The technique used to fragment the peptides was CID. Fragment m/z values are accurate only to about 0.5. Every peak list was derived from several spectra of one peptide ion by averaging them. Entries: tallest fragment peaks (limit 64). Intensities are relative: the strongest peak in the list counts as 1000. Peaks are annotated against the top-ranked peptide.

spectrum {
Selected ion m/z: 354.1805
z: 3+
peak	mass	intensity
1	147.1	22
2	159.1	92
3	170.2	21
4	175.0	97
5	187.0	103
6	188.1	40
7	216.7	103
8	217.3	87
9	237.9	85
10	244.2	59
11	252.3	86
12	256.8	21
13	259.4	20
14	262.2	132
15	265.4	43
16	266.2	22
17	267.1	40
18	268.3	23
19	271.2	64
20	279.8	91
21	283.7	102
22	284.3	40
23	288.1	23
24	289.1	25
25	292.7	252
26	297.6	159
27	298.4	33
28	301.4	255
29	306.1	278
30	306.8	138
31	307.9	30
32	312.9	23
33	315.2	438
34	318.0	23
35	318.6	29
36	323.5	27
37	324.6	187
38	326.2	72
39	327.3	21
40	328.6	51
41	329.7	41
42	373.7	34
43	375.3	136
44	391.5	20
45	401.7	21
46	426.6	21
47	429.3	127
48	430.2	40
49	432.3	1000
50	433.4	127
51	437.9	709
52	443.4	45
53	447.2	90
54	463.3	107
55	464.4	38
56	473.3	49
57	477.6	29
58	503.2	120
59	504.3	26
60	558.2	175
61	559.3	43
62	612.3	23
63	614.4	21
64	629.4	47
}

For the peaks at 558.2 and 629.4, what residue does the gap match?
The gap equals 71.2 and corresponds to alanine (A), which has a residue mass of 71.0.

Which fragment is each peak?
147.1	y1
159.1	a2
216.7	y4++
252.3	y5++
262.2	y2
279.8	b5++
315.2	b3 or b6++
373.7	y7++
375.3	y3
432.3	y4
433.4	y4 13C
437.9	y8++
473.3	y9++
503.2	y5
504.3	y5 13C
558.2	b5
559.3	b5 13C
629.4	b6

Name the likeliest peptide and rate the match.
DAKDQAGIDK (confident)

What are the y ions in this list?
y1, y2, y3, y4, y5, y7, y8 and y9.

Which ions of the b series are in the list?
b5 and b6.

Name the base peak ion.
The identity of the m/z 432.3 peak is y4: the last 4 residues (GIDK), charge 1+.